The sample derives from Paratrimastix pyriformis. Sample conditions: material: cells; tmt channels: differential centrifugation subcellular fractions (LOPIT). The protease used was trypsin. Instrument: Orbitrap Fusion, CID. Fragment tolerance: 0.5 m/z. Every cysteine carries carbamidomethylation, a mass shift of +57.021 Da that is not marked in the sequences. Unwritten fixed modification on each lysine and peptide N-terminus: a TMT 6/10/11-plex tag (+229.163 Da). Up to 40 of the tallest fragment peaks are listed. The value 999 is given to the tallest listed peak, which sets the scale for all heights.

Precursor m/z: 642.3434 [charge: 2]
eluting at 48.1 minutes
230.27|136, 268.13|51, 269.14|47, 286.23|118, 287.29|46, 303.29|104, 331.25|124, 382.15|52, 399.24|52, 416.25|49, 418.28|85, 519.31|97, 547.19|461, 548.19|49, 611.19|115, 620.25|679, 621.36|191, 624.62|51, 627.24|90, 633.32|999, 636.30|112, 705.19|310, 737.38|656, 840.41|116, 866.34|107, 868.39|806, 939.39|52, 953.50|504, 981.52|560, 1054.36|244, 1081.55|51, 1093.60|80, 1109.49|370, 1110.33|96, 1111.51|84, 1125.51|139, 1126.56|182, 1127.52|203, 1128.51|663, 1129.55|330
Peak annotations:
286.23,y2-NH3
303.29,y2 or a1
331.25,b1
399.24,y3-NH3
416.25,y3
418.28,b2
519.31,a3
547.19,b3
548.19,b3 M+1
633.32,prec-H2O^2
636.30,y5
705.19,b5
737.38,y6
840.41,a6
866.34,y7
868.39,b6
953.50,y8
981.52,b7
1081.55,a8
1109.49,b8
1110.33,b8 M+1
Top hit: TSETGYIQR [0.99]
Monoisotopic mass: 1282.6720 Da; Precursor error: +0.2 ppm; Share of listed intensity explained: 63%; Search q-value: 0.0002